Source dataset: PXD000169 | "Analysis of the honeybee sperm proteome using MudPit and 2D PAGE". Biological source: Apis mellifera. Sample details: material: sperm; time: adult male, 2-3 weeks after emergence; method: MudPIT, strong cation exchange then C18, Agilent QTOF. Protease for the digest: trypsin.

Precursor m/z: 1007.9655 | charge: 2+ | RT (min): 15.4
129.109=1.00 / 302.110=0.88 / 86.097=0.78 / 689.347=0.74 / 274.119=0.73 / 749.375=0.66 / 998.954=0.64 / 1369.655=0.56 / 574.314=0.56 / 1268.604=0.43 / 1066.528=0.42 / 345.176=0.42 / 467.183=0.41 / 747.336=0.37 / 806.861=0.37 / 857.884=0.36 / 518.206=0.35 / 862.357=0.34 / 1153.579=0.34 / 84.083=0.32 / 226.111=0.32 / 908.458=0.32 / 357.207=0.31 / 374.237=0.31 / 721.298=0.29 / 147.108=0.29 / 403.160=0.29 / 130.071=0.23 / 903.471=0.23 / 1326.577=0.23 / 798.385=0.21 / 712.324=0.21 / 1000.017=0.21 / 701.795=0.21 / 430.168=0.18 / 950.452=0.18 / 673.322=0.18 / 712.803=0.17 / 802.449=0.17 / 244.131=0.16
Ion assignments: 147.108 is y1 +K | 374.237 is y3 +NI | 574.314 is y5 +AE | 689.347 is y6 +D | 802.449 is y7 +I | 903.471 is y8 +T | 1066.528 is y9 +Y | 1153.579 is y10 +S | 1268.604 is y11 +D | 1369.655 is y12 +T | 749.375 is y13++ +K | 806.861 is y14++ +D | 950.452 is y16++ +WT | 302.110 is b2 +DW | 403.160 is b3 +T | 518.206 is b4 +D | 747.336 is b6 +KT | 862.357 is b7 +D | 1326.577 is b11 | 721.298 is b12++ +D | 357.207 is y3-NH3 | 798.385 is y14-NH3++ | 712.324 is b12-H2O++ | 712.803 is b12-NH3++ | 274.119 is a2 | 998.954 is p-H2O++ | 244.131 is int. DK | 345.176 is int. TDK | 467.183 is int. TDSY | 84.083 is immonium K-NH3 | 86.097 is immonium L/I
Leading candidate: DWTDKTDSYTIDAENIK, probability 0.99
Mods: none; Mass error: -0.1 ppm; Bond coverage: 14 of 16; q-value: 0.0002; Source protein: Tektin (408558, A0A7M7R6A2); Cleavage: one end was not made by the enzyme; Residues the ladder does not order: A13-E14, N15-I16